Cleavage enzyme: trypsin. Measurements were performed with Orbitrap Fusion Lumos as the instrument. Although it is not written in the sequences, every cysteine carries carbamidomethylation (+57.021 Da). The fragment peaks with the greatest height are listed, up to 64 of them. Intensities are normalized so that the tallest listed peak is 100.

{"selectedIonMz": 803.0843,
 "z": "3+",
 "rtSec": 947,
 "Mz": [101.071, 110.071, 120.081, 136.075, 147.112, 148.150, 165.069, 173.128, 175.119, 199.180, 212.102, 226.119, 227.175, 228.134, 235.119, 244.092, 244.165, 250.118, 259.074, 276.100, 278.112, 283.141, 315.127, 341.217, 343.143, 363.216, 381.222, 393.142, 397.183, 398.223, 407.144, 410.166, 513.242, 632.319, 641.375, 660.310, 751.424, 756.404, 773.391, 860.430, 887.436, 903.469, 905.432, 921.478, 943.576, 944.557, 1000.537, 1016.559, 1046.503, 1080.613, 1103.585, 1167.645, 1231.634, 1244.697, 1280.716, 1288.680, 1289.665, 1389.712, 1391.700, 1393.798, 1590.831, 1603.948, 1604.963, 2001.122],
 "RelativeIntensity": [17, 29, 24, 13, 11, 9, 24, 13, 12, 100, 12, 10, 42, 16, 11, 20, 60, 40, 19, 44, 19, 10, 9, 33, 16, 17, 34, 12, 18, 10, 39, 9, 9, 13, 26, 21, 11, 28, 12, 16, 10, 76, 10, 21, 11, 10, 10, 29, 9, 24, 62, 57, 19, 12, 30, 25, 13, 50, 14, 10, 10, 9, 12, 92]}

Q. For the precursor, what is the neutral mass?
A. The value is 2406.231 Da, the product of (m/z − 1.00728) and 3.

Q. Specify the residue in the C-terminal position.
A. K, that is, lysine.

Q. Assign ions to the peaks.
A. 199.18 a2; 903.47 y7; 1103.59 y9; 244.17 y2; 1389.71 y12; 227.18 b2; 250.12 NY-CO internal; 381.22 y3; 341.22 b3; 110.07 H immonium; 1016.56 y8; 756.40 y6; 641.38 y5; 120.08 F immonium; 244.09 DQ internal; 278.11 NY internal; 1231.63 y10; 101.07 Q immonium; 228.13 LN internal; 136.08 Y immonium; 393.14 NYD internal; 235.12 HP internal; 147.11 y1; 905.43 b8; 513.24 DFLH internal; 315.13 DQA internal

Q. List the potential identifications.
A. ILNYDQASLTGQSLFDFLHPK
Confidence in the match: 99%

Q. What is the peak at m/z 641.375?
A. m/z 641.375 is due to y5, that is, the last 5 residues (FLHPK), charge 1+.

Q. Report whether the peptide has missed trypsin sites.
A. The peptide contains none.

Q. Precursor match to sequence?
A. With a calculated m/z of 803.0813, the error comes to +3.8 ppm.

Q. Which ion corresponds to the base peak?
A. That's a2 at m/z 199.180, in other words the first 2 residues (IL), charge 1+, minus CO.